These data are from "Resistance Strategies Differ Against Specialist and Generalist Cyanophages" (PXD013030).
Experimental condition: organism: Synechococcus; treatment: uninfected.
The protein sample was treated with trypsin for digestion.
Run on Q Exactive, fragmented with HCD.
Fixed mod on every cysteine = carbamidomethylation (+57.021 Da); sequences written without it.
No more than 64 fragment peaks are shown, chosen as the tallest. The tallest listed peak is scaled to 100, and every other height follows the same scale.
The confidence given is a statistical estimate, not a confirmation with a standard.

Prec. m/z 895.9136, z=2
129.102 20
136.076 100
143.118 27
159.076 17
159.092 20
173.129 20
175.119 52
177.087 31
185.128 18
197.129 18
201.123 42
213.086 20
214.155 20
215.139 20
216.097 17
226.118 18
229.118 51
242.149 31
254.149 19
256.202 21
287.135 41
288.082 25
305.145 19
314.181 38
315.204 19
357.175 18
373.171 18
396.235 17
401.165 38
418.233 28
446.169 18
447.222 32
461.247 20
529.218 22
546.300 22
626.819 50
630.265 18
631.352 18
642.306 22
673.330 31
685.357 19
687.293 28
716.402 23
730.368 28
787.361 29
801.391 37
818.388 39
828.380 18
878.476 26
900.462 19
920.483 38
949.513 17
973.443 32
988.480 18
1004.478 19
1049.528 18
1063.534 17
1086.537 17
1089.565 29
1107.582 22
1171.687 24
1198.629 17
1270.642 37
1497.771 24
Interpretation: VEIDCVAWLGDDLQTG (prob. 0.90)
Calculated monoisotopic mass: 1789.8193 Da | Error: -3.7 ppm | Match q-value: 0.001 | Order not fixed by the main ion series: V1-E2, I3-A7, G10-D12, T15-G16
Fragment matches:
129.102 20 ?
136.076 100 ?
143.118 27 ?
159.076 17 y(2)-H2O
159.092 20 imm(W)
173.129 20 ?
175.119 52 ?
177.087 31 y(2)
185.128 18 ?
197.129 18 ?
201.123 42 a(2)
213.086 20 ?
214.155 20 ?
215.139 20 ?
216.097 17 ?
226.118 18 ?
229.118 51 b(2)
242.149 31 ?
254.149 19 ?
256.202 21 ?
287.135 41 y(3)-H2O
288.082 25 int GDD
305.145 19 y(3)
314.181 38 ?
315.204 19 ?
357.175 18 int DLQ
373.171 18 ?
396.235 17 ?
401.165 38 int LGDD
418.233 28 y(4)
446.169 18 int DCVA
447.222 32 ?
461.247 20 ?
529.218 22 ?
546.300 22 ?
626.819 50 ?
630.265 18 y(6)-H2O
631.352 18 ?
642.306 22 ?
673.330 31 ?
685.357 19 ?
687.293 28 y(7)-H2O
716.402 23 ?
730.368 28 ?
787.361 29 b(7)
801.391 37 ?
818.388 39 y(8)
828.380 18 ?
878.476 26 ?
900.462 19 ?
920.483 38 ?
949.513 17 ?
973.443 32 b(8)
988.480 18 ?
1004.478 19 y(9)
1049.528 18 ?
1063.534 17 ?
1086.537 17 b(9)
1089.565 29 ?
1107.582 22 ?
1171.687 24 ?
1198.629 17 ?
1270.642 37 ?
1497.771 24 ?